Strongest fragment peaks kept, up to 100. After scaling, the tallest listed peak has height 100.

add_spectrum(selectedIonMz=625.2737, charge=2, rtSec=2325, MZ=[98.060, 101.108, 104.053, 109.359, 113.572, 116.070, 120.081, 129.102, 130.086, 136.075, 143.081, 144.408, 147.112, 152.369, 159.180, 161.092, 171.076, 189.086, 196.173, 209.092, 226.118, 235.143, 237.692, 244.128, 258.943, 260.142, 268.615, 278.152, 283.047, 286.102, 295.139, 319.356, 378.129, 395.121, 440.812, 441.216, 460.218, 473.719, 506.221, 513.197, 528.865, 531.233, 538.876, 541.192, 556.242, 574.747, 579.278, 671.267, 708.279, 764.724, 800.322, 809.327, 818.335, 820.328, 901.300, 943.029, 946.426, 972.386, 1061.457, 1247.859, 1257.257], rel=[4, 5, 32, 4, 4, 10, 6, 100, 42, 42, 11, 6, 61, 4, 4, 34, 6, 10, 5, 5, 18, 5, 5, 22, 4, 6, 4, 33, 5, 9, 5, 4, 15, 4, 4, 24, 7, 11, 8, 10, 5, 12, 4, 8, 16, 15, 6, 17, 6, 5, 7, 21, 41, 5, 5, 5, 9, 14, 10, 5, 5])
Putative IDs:
1. TSDKFDDYMK - 0.99
Molecular formula: C54H80N12O20S | Monoisotopic mass: 1248.5333 Da | Error: -0.3 ppm | Share of listed intensity explained: 78% | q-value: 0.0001 | Order not fixed by the main ion series: none
Fragment annotation: 129.102 is y(1)-H2O, 147.112 is y(1), 136.075 is imm Y, 130.086 is y(1)-NH3, 818.335 is y(6), 161.092 is a(2), 278.152 is y(2), 104.053 is imm M, 441.216 is y(3), 244.128 is DK internal, 809.327 is b(7), 671.267 is y(5), 556.242 is y(4), 378.129 is FDD internal, 574.747 is y(9) 2+, 972.386 is b(8), 531.233 is y(8) 2+, 473.719 is y(7) 2+, 189.086 is b(2), 1061.457 is y(8), 946.426 is y(7), 286.102 is b(3)-H2O, 541.192 is FDDY internal, 506.221 is DKFD internal, 800.322 is y(6)-H2O, 120.081 is imm F, 579.278 is b(5), 171.076 is b(2)-H2O, 260.142 is y(2)-H2O, 101.108 is imm K

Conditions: The origin of the sample is Sparus aurata. Sample details: material: liver; trial: overcrowding; time: 54 days. enzyme=trypsin. The measurements were made on Q Exactive.